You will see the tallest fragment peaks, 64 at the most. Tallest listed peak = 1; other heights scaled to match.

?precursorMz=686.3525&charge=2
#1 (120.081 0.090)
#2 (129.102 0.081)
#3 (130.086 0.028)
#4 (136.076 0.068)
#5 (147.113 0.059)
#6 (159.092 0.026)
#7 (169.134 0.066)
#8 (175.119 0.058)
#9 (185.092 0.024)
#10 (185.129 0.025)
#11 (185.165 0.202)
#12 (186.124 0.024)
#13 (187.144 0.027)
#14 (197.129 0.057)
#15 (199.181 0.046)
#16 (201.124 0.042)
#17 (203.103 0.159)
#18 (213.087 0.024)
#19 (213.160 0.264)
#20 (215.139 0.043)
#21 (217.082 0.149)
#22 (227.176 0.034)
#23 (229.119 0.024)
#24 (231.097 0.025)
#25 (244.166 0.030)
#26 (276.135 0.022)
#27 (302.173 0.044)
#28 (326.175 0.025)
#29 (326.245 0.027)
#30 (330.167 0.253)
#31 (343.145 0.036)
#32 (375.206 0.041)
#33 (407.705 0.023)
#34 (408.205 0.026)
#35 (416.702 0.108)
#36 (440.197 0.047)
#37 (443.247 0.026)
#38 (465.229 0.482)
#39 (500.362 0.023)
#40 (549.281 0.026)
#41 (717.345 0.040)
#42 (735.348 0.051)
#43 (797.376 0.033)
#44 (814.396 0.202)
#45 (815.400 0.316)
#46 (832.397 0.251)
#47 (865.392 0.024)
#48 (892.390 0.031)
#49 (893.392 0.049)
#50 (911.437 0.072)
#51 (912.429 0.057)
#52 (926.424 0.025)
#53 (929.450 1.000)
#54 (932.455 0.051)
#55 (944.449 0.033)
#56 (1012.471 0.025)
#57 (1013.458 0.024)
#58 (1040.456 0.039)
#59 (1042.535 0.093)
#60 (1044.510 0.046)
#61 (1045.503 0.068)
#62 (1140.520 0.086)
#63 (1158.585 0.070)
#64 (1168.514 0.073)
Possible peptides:
  TDILPPGEWTSR: 99%
Modifications: none
Formula: C61H94N16O20
Backbone bonds with an ion: 7 of 11
Ion assignments:
#1 (120.081 0.090) <none>
#2 (129.102 0.081) <none>
#3 (130.086 0.028) <none>
#4 (136.076 0.068) <none>
#5 (147.113 0.059) <none>
#6 (159.092 0.026) <Imm-W>
#7 (169.134 0.066) <none>
#8 (175.119 0.058) <y1>
#9 (185.092 0.024) <none>
#10 (185.129 0.025) <none>
#11 (185.165 0.202) <none>
#12 (186.124 0.024) <none>
#13 (187.144 0.027) <none>
#14 (197.129 0.057) <none>
#15 (199.181 0.046) <int(IL-28)>
#16 (201.124 0.042) <int(DI-28)>
#17 (203.103 0.159) <none>
#18 (213.087 0.024) <none>
#19 (213.160 0.264) <none>
#20 (215.139 0.043) <none>
#21 (217.082 0.149) <b2>
#22 (227.176 0.034) <int(IL)>
#23 (229.119 0.024) <int(DI)>
#24 (231.097 0.025) <none>
#25 (244.166 0.030) <none>
#26 (276.135 0.022) <none>
#27 (302.173 0.044) <a3>
#28 (326.175 0.025) <none>
#29 (326.245 0.027) <none>
#30 (330.167 0.253) <b3>
#31 (343.145 0.036) <none>
#32 (375.206 0.041) <none>
#33 (407.705 0.023) <none>
#34 (408.205 0.026) <none>
#35 (416.702 0.108) <y7^2>
#36 (440.197 0.047) <none>
#37 (443.247 0.026) <b4>
#38 (465.229 0.482) <y8^2>
#39 (500.362 0.023) <none>
#40 (549.281 0.026) <y4>
#41 (717.345 0.040) <none>
#42 (735.348 0.051) <y6>
#43 (797.376 0.033) <none>
#44 (814.396 0.202) <none>
#45 (815.400 0.316) <none>
#46 (832.397 0.251) <y7>
#47 (865.392 0.024) <none>
#48 (892.390 0.031) <none>
#49 (893.392 0.049) <none>
#50 (911.437 0.072) <y8-18>
#51 (912.429 0.057) <y8-17>
#52 (926.424 0.025) <none>
#53 (929.450 1.000) <y8>
#54 (932.455 0.051) <none>
#55 (944.449 0.033) <none>
#56 (1012.471 0.025) <none>
#57 (1013.458 0.024) <none>
#58 (1040.456 0.039) <none>
#59 (1042.535 0.093) <y9>
#60 (1044.510 0.046) <none>
#61 (1045.503 0.068) <none>
#62 (1140.520 0.086) <none>
#63 (1158.585 0.070) <none>
#64 (1168.514 0.073) <none>

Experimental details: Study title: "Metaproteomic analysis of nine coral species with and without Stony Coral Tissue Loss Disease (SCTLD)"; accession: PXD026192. Conditions of this sample: organism: Colpophyllia natans; material: coral nubbin (tissue with skeleton). Protease: trypsin. MS used: Orbitrap Fusion Lumos.